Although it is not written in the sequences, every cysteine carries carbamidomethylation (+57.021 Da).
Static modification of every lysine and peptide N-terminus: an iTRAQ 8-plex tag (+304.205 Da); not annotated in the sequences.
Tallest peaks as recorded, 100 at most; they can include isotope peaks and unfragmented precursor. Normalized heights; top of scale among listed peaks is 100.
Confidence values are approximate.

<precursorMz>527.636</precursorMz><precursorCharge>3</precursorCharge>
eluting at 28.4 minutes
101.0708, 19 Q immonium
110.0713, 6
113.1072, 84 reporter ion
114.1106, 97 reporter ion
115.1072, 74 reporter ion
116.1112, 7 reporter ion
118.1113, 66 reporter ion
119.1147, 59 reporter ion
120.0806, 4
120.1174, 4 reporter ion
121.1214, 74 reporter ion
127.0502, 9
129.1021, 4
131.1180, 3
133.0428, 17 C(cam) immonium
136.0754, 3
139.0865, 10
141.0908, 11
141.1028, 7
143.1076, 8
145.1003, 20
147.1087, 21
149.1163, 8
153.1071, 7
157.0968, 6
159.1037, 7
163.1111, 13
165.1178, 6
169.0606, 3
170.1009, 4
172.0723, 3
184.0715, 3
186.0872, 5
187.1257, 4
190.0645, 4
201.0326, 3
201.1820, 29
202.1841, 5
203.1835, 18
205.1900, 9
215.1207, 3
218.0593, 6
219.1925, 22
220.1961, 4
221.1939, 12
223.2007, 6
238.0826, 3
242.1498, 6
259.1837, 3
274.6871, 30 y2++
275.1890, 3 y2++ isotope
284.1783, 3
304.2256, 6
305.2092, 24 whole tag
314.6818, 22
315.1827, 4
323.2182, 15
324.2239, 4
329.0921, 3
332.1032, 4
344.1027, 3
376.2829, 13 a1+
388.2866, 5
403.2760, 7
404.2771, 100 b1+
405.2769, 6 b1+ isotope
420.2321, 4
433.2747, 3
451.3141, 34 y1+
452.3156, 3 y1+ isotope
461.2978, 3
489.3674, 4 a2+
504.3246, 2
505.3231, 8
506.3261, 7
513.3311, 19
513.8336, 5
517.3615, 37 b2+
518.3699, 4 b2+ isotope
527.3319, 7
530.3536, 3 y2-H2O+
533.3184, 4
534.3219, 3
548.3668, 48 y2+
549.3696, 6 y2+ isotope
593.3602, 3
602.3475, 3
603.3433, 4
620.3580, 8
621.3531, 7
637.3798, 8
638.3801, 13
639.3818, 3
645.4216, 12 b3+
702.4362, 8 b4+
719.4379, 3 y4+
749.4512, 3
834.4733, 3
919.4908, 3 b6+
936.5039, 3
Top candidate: VIQGCGNPK
Certainty: secure
Formula: C54[13C]14H117N19[15N]2O19S
Monoisotopic mass: 1579.8966 Da
Explained intensity: 63%
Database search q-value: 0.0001
Precursor neutral mass: 1579.886 Da
Stretches of unproven order: none

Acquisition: The sample was obtained from Capra hircus. Recorded for this sample: strain: Anhui white goat; material: ovary; itraq mix: prepubertal and pubertal ovaries. The enzyme used for digestion was trypsin. Acquired on Q Exactive HF.